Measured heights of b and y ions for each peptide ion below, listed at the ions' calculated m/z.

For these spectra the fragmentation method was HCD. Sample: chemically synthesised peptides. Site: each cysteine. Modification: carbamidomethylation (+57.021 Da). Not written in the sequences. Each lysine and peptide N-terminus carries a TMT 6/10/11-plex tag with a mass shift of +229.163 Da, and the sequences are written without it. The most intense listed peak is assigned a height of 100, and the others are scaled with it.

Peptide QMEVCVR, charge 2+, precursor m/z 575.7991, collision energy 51
175.119	93	y1
274.187	20	y2
358.229	100	b1
434.218	11	y3
489.269	57	b2
533.286	18	y4
618.312	92	b3
662.329	4	y5
717.380	10	b4
793.370	5	y6
877.411	1	b5

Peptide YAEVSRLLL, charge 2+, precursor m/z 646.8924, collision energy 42
132.102	5	y1
245.186	16	y2
393.234	38	b1
464.271	31	b2
468.261	50	b6^2+
514.371	4	y4
524.803	11	b7^2+
581.345	8	b8^2+
593.313	100	b3
601.403	8	y5
692.382	56	b4
700.472	20	y6
779.414	22	b5
829.514	8	y7
900.551	25	y8

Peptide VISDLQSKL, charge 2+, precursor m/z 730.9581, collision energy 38
329.239	100	b1
442.323	35	b2
489.360	13	y2
529.355	9	b3
576.392	22	y3
644.382	46	b4
665.411	13	b8^2+
704.450	13	y4
757.466	10	b5
817.534	20	y5
885.524	10	b6
932.561	6	y6
972.556	5	b7
1019.593	18	y7
1132.677	19	y8

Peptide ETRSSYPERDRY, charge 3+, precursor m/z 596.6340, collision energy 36
308.684	30	b3^2+
338.182	70	y2
359.213	33	b1
395.716	6	b5^2+
453.209	12	y3
460.260	6	b2
477.248	18	b6^2+
590.296	45	b8^2+
668.346	27	b9^2+
715.345	12	y11^2+
725.860	100	b10^2+
835.406	9	y6
1179.584	9	b8

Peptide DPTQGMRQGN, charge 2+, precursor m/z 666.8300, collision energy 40
133.061	8	y1
345.197	100	b1
442.250	3	b2
474.242	3	y4
508.263	9	b7^2+
543.298	7	b3
600.803	4	b9^2+
605.282	2	y5
662.304	4	y6
671.356	12	b4
728.378	18	b5
790.362	3	y7
859.418	8	b6
891.410	3	y8
988.463	51	y9

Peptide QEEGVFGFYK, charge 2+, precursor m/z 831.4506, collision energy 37
358.229	81	b1
376.276	88	y1
487.271	70	b2
539.339	66	y2
588.319	26	y8^2+
616.314	63	b3
673.335	100	b4
686.407	29	y3
743.429	70	y4
772.404	84	b5
890.497	73	y5
919.472	39	b6
976.494	42	b7
989.566	13	y6
1046.587	35	y7
1123.562	28	b8
1175.630	19	y8
1286.625	15	b9
1304.672	24	y9

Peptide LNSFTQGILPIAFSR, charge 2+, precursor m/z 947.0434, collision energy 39
175.119	50	y1
262.151	16	y2
343.254	100	b1
409.219	17	y3
457.297	59	b2
480.257	32	y4
544.329	48	b3
593.341	5	y5
690.393	66	y6
691.398	48	b4
792.445	22	b5
803.477	25	y7
916.561	9	y8
920.504	20	b6
973.583	30	y9
977.525	54	b7
1090.609	41	b8
1101.641	16	y10
1202.689	23	y11
1203.693	38	b9
1349.758	11	y12
1413.830	2	b11
1436.790	12	y13
1550.833	13	y14
1718.968	1	b14

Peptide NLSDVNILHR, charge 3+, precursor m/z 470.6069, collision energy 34
156.593	3	y2^2+
175.119	29	y1
213.135	3	y3^2+
269.677	3	y4^2+
312.178	31	y2
326.698	3	y5^2+
344.213	30	b1
376.232	2	y6^2+
425.262	57	y3
457.297	24	b2
538.346	23	y4
544.329	10	b3
618.351	1	b9^2+
652.389	32	y5
659.356	100	b4
751.457	2	y6
758.425	14	b5
866.484	2	y7
872.468	16	b6
985.552	1	b7